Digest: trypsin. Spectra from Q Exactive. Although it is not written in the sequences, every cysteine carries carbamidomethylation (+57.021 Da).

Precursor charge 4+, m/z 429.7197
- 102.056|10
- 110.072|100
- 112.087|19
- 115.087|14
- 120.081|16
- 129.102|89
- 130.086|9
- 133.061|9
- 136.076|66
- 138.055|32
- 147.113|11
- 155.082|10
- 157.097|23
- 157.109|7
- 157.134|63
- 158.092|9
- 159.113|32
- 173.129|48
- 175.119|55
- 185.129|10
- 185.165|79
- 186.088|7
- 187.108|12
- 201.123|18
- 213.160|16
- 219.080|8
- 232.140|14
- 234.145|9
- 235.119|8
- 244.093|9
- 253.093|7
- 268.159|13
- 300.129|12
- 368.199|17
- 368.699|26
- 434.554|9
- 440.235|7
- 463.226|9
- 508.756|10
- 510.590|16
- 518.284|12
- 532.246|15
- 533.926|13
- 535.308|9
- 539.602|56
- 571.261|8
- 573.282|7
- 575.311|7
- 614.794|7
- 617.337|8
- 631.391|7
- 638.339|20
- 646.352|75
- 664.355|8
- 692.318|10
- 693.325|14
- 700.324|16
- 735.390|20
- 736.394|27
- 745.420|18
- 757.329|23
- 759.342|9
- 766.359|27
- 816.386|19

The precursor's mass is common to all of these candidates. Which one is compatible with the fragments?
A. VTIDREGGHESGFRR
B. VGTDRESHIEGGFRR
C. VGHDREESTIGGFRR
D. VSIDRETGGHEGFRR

Option D.

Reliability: near certain
Peak identities:
102.06,imm E
110.07,imm H
112.09,imm R-NH3
120.08,imm F
157.11,y1-H2O
158.09,y1-NH3
159.11,a2
175.12,y1
187.11,b2
268.16,y4++
434.55,y11+++
508.76,y9++
510.59,y13+++
518.28,y4-NH3
535.31,y4
539.60,y14+++
573.28,y10++
664.36,y5
693.33,b13++
700.32,y12-NH3++